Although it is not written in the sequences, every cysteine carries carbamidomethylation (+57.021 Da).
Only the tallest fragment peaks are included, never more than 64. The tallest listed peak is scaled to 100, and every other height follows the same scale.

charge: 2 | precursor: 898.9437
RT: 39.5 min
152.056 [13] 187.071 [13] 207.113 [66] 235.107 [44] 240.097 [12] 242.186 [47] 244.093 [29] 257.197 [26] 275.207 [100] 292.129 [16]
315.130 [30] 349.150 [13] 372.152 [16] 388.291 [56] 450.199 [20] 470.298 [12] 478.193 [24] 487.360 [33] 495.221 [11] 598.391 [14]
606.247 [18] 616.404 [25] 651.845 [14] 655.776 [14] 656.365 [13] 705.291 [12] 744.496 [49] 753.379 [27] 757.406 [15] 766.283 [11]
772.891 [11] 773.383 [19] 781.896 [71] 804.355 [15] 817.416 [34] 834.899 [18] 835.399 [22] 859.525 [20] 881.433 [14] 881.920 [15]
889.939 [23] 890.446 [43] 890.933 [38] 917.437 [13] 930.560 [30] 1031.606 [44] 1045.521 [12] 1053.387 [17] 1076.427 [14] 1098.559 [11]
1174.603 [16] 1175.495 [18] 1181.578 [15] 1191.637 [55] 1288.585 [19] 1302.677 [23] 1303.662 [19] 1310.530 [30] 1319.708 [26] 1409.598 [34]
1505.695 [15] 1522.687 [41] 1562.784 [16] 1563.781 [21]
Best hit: YAGGEQCTADKEVLKK
Confidence: firm
Theoretical neutral mass: 1795.8774 Da
Error: -2.6 ppm
Matched intensity: 80%
Backbone bonds with an ion: 14 of 15
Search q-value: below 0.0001
Interpreted peaks: 275.21 is y2; 388.29 is y3; 487.36 is y4; 616.40 is y5; 744.50 is y6; 859.53 is y7; 930.56 is y8; 1031.61 is y9; 1191.64 is y10; 1319.71 is y11; 753.38 is y13 2+; 1562.78 is y14; 781.90 is y14 2+; 817.42 is y15 2+; 235.11 is b2; 292.13 is b3; 349.15 is b4; 478.19 is b5; 606.25 is b6; 766.28 is b7; 1053.39 is b10; 1310.53 is b12; 655.78 is b12 2+; 1409.60 is b13; 1522.69 is b14; 257.20 is y2-H2O; 598.39 is y5-H2O; 1174.60 is y10-NH3; 1302.68 is y11-NH3; 651.85 is y11-NH3 2+; 772.89 is y14-H2O 2+; 773.38 is y14-NH3 2+; 207.11 is a2; 450.20 is a5; 889.94 is parent-H2O 2+; 187.07 is GE internal; 242.19 is LK internal; 244.09 is GGE internal; 315.13 is GEQ internal; 372.15 is GGEQ internal; 470.30 is KEVL internal; 890.45 is parent-H2O 2+ M+1; 1563.78 is y14 M+1

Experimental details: The study covers Alteromonas macleodii and Ruegeria pomeroyi DSS-3. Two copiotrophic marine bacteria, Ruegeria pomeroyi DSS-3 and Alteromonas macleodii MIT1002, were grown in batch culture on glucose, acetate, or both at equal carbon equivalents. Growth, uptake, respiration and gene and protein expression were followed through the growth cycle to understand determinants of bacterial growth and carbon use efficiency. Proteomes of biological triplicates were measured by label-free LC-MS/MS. Sample details: strain: DSS-3; material: cells; medium: glucose + acetate. Proteolysis: trypsin. Mass spectrometer: Orbitrap Fusion.